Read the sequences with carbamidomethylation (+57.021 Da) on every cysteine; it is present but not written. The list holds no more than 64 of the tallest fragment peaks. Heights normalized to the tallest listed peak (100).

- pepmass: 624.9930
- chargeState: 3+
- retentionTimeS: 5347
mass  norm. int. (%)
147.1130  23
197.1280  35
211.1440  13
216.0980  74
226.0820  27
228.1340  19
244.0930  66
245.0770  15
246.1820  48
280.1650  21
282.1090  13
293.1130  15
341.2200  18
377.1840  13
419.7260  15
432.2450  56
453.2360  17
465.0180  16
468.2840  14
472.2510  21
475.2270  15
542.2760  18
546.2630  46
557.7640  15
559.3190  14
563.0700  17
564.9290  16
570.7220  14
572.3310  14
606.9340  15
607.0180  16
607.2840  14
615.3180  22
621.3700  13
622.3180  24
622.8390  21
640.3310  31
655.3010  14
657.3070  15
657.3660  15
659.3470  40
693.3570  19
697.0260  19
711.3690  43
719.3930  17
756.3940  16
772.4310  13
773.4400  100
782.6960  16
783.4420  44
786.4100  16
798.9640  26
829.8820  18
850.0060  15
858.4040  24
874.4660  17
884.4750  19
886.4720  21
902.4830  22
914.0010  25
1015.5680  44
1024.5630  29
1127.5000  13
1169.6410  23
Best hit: NEPVTVAM(ox)LEDLIADVK (0.99)
Elemental formula: C81H137N19O29S
Bonds covered: 9 of 16
Organism: Toxoplasma gondii
Order taken from the database: N1-E2, P3-V6, D11-I13, A14-D15
Labelled peaks: 147.1130 y1, 246.1820 y2, 432.2450 y4, 773.4400 y7, 902.4830 y8, 1015.5680 y9, 244.0930 b2, 640.3310 b6, 711.3690 b7, 858.4040 b8, 884.4750 y8-H2O, 1169.6410 y11-CH4SO, 226.0820 b2-H2O, 622.3180 b6-H2O, 693.3570 b7-H2O, 216.0980 a2, 197.1280 internal-PV, 245.0770 internal-ED, 468.2840 internal-PVTVA, 615.3180 internal-PVTVAM(ox)

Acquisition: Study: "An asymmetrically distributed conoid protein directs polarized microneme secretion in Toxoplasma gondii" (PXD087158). Taxonomy: Toxoplasma gondii ME49. Biotinylated proteins enriched on streptavidin magnetic beads, separated by SDS-PAGE, in-gel reduced, alkylated and trypsin-digested; peptides analysed by LC-MS/MS on Orbitrap Astral and Orbitrap Eclipse. Conditions of this sample: extract: streptavidin enrichment of biotinylated proteins, in-gel tryptic digest. The proteins had been digested by trypsin.